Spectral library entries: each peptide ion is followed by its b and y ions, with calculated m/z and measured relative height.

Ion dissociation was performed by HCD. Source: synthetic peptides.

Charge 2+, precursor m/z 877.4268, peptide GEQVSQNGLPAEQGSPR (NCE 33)
* [175.12,0.06] y_1
* [187.07,0.12] b_2
* [272.17,0.11] y_2
* [315.13,0.35] b_3
* [359.20,0.03] y_3
* [414.20,0.06] b_4
* [416.23,0.07] y_4
* [501.23,0.03] b_5
* [544.28,0.14] y_5
* [629.29,0.02] b_6
* [673.33,0.06] y_6
* [743.33,0.01] b_7
* [744.36,0.04] y_7
* [800.35,0.02] b_8
* [841.42,1.00] y_8
* [954.50,0.07] y_9
* [1011.52,0.26] y_10
* [1125.56,0.27] y_11
* [1253.62,0.11] y_12
* [1340.66,0.37] y_13
* [1439.72,0.06] y_14

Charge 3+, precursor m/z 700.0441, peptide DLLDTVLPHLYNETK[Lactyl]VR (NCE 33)
* [175.12,0.10] y_1
* [229.12,0.77] b_2
* [274.19,0.03] y_2
* [342.20,0.07] b_3
* [457.23,0.02] b_4
* [474.30,0.04] y_3
* [558.28,0.02] b_5
* [575.35,0.11] y_4
* [616.33,0.39] y_9 2+
* [664.85,0.86] y_10 2+
* [704.39,0.07] y_5
* [721.39,0.19] y_11 2+
* [770.93,0.04] y_12 2+
* [818.44,0.19] y_6
* [821.45,0.09] y_13 2+
* [878.97,0.17] y_14 2+
* [935.51,0.10] y_15 2+
* [981.50,0.50] y_7
* [1094.58,0.49] y_8
* [1231.64,0.17] y_9
* [1328.70,1.00] y_10
* [1441.78,0.06] y_11

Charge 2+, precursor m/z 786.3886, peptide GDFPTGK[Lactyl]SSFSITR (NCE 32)
* [173.06,0.06] b_2
* [175.12,0.21] y_1
* [276.17,0.18] y_2
* [320.12,0.14] b_3
* [389.25,0.07] y_3
* [417.18,0.05] b_4
* [476.28,0.18] y_4
* [499.27,0.04] y_8 2+
* [518.22,0.01] b_5
* [527.78,0.02] y_9 2+
* [575.25,0.02] b_6
* [578.30,0.06] y_10 2+
* [623.35,0.08] y_5
* [626.83,1.00] y_11 2+
* [700.36,0.25] y_12 2+
* [710.38,0.21] y_6
* [775.36,0.03] b_7
* [797.42,0.77] y_7
* [862.39,0.03] b_8
* [997.53,0.18] y_8
* [1054.55,0.48] y_9
* [1155.60,0.29] y_10
* [1252.65,0.41] y_11
* [1296.61,0.01] b_12
* [1399.72,0.01] y_12

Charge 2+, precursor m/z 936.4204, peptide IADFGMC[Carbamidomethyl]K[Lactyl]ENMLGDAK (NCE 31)
* [147.11,0.45] y_1
* [185.13,0.42] b_2
* [218.15,0.63] y_2
* [300.16,0.94] b_3
* [333.18,0.15] y_3
* [390.20,0.62] y_4
* [503.28,0.28] y_5
* [504.25,0.12] b_5
* [634.32,0.38] y_6
* [684.80,0.05] y_11 2+
* [741.82,0.04] b_12 2+
* [748.37,0.26] y_7
* [786.85,0.04] y_13 2+
* [877.41,1.00] y_8
* [879.88,0.03] y_15 2+
* [1077.52,0.58] y_9
* [1482.64,0.58] b_12

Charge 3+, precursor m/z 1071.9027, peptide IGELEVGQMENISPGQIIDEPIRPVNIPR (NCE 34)
* [171.11,0.12] b_2
* [175.12,0.21] y_1
* [272.17,0.11] y_2
* [300.16,0.55] b_3
* [413.24,0.07] b_4
* [531.33,0.13] y_9 2+
* [542.28,0.13] b_5
* [595.85,0.42] y_10 2+
* [695.42,0.12] y_6
* [766.45,0.06] y_13 2+
* [858.99,0.07] y_15 2+
* [907.52,0.54] y_16 2+
* [951.03,0.67] y_17 2+
* [1007.58,0.21] y_18 2+
* [1061.66,0.10] y_9
* [1064.60,0.51] y_19 2+
* [1129.12,0.37] y_20 2+
* [1190.70,0.38] y_10
* [1194.64,0.43] y_21 2+
* [1258.67,0.13] y_22 2+
* [1287.18,1.00] y_23 2+
* [1313.64,0.07] b_12
* [1336.71,0.31] y_24 2+
* [1401.23,0.14] y_25 2+

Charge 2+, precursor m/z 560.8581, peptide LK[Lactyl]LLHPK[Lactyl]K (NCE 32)
* [147.11,0.20] y_1
* [291.17,0.01] y_4 2+
* [314.21,0.11] b_2
* [347.23,0.08] y_2
* [347.72,0.21] y_5 2+
* [404.26,0.17] y_6 2+
* [427.29,0.01] b_3
* [444.28,1.00] y_3
* [487.81,0.01] b_7 2+
* [581.34,0.01] y_4
* [677.43,0.19] b_5
* [694.42,0.40] y_5
* [774.49,0.06] b_6
* [807.51,0.28] y_6
* [974.60,0.04] b_7

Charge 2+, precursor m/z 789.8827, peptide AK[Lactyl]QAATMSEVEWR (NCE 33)
* [175.12,1.00] y_1
* [272.16,0.28] b_2
* [361.20,0.11] y_2
* [403.20,0.08] y_6 2+
* [471.26,0.11] b_4
* [490.24,0.34] y_3
* [545.27,0.51] b_10 2+
* [589.31,0.10] y_4
* [718.35,0.09] y_5
* [805.38,0.25] y_6
* [936.42,0.11] y_7
* [1037.47,0.20] y_8
* [1089.52,0.10] b_10
* [1307.60,0.39] y_11